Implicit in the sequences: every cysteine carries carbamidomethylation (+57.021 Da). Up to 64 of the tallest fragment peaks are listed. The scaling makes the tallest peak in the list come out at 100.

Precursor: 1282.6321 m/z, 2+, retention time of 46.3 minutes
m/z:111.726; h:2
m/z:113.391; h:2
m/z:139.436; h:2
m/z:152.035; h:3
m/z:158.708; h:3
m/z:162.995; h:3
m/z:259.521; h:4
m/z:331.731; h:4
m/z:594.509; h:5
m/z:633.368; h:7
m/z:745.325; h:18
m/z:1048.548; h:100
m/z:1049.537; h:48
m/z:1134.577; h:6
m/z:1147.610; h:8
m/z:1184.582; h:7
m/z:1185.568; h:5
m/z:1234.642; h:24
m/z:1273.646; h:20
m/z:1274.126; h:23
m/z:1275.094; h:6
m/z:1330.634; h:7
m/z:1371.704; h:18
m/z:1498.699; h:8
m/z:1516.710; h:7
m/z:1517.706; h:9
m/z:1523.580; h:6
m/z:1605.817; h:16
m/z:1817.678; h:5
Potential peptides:
1. PVTSMNDTLFSHSVPSSGSPFITR 0.90
Molecular formula: C112H174N30O37S; Calculated monoisotopic mass: 2563.2377 Da; Precursor mass error: +4.7 ppm; Protein: Dystrobrevin alpha (DTNA, Q9Y4J8); Residues: 341-364; Protein's organism: Homo sapiens; Neutral mass: 2563.250 Da; Order not fixed by the main ion series: P1-V2, T3-D7, T8-L9, F10-S11, P15-S19, P20-R24
Peak assignments:
ion	m/z
y(5)	633.368
b(7)	745.325
y(10)	1048.548
y(11)	1147.610
y(22)(2+)	1184.582
y(12)	1234.642
parent-H2O(2+)	1273.646
parent-NH3(2+)	1274.126
b(12)	1330.634
y(13)	1371.704
b(14)-H2O	1498.699
b(14)	1516.710
b(14) iso1	1517.706
y(15)	1605.817

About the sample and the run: This one is from Homo sapiens. Protein cleavage by trypsin. The technique used to fragment the peptides was HCD.